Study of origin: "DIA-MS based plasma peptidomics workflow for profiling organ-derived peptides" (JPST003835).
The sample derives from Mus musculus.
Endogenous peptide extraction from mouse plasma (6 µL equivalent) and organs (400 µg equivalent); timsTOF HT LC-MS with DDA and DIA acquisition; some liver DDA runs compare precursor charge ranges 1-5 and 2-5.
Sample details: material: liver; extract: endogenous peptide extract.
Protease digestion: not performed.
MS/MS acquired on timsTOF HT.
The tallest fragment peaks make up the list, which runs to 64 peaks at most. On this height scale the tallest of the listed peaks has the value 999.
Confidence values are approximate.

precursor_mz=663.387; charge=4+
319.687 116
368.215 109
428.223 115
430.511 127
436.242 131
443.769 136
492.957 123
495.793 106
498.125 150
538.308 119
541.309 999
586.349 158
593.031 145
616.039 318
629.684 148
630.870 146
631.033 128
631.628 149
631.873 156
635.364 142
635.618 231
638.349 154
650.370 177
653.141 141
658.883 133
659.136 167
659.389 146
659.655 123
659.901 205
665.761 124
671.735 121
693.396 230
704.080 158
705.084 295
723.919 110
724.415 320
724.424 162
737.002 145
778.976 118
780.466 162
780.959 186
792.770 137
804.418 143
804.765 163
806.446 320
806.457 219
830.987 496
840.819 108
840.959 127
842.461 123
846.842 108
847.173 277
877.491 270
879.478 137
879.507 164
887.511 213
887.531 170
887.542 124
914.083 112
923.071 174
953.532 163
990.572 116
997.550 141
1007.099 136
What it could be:
#1 [+42.0106]-AASRLPPAALTLKQFMRRQQVLL (good, 90%)
Formula: C119H204N36O30S; Monoisotopic mass: 2649.5265 Da; Share of listed intensity explained: 35%; Bond coverage: 9 of 22; Order taken from the database: A1-R4, K13-L23
Fragment ions:
m/z 723.919: y11++
m/z 780.466: y12++
m/z 830.987: y13++
m/z 887.531: y14++
m/z 1007.099: y17++
m/z 671.735: y17+++
m/z 704.080: y18+++
m/z 428.223: b4
m/z 541.309: b5
m/z 319.687: b6++
m/z 368.215: b7++
m/z 806.457: b8
m/z 877.491: b9
m/z 990.572: b10
m/z 495.793: b10++
m/z 658.883: prec-H2O++++
m/z 659.136: prec-NH3++++
m/z 659.389: prec-NH3++++ M+1
m/z 724.424: y11++ M+1